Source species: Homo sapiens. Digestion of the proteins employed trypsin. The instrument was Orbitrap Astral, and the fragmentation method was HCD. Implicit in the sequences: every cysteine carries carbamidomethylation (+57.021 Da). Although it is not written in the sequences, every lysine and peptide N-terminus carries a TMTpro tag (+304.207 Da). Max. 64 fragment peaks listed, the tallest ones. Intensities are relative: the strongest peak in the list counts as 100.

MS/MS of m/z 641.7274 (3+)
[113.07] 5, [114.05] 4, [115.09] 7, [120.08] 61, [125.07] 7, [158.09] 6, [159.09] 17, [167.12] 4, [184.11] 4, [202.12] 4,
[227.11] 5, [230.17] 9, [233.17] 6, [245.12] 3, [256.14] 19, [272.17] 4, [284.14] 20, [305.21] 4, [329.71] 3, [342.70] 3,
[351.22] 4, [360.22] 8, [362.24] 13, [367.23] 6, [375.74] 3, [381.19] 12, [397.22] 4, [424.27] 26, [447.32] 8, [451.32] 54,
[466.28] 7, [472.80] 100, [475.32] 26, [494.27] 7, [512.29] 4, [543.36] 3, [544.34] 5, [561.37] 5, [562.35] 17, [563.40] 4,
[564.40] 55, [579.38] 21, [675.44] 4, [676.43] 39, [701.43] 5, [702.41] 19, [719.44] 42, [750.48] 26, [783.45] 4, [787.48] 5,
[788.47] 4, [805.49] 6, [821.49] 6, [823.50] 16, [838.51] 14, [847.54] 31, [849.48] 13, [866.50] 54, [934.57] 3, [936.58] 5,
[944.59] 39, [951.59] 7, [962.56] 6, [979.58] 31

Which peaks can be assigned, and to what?
120.08  imm(F)
159.09  imm(W)
227.11  SR(cit)-H2O internal
245.12  SR(cit) internal
256.14  PW-CO internal
284.14  PW internal
305.21  whole tag
351.22  b4-H2O 2+
360.22  b4 2+
362.24  b1
367.23  y3-NH3 2+
375.74  y3 2+
381.19  PPW internal
397.22  PWL internal
424.27  y4 2+
447.32  a2
451.32  y1
472.80  y5 2+
475.32  b2
494.27  IPPW internal
544.34  b3-H2O
562.35  b3
564.40  y2
701.43  b4-H2O
702.41  b4-NH3
719.44  b4
750.48  y3
838.51  a5
847.54  y4
849.48  b5-NH3
866.50  b5
944.59  y5
951.59  a6
962.56  b6-NH3
979.58  b6

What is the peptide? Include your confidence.
  GISR(cit)FIPPWLK (confidence 90%)

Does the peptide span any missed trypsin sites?
No.

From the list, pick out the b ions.
b1, b2, b3, b4, b5 and b6.

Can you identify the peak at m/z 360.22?
m/z 360.22 is due to b4 2+, that is, the first 4 residues (GISR), charge 2+.

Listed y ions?
y1, y2, y3, y4 and y5.